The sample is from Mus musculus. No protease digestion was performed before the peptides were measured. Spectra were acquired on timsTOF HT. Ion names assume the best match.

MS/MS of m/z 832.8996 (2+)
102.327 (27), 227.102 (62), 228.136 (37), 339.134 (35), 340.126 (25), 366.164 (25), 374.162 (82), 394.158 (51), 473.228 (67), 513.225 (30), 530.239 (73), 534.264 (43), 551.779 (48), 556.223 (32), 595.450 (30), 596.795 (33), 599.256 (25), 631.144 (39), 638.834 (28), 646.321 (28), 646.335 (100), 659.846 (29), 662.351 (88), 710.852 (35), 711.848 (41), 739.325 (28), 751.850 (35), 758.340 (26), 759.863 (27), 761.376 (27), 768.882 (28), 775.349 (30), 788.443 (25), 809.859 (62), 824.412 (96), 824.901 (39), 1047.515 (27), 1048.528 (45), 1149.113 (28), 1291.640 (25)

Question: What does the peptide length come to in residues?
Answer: 16 residues.

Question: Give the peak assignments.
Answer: {"662.351": "y6", "1048.528": "y10", "596.795": "y12^2 +GS", "1291.640": "y13 +V", "646.335": "y13^2", "710.852": "y14^2 +E", "761.376": "y15^2 +T", "374.162": "b3 +[Acetyl]-TTE", "473.228": "b4 +V", "530.239": "b5 +G", "775.349": "b8 +SAS", "759.863": "b15^2", "227.102": "b2-18", "599.256": "b6-18"}

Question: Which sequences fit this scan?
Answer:
1. [Acetyl]-TTEVGSASEVKKGSDQ | confident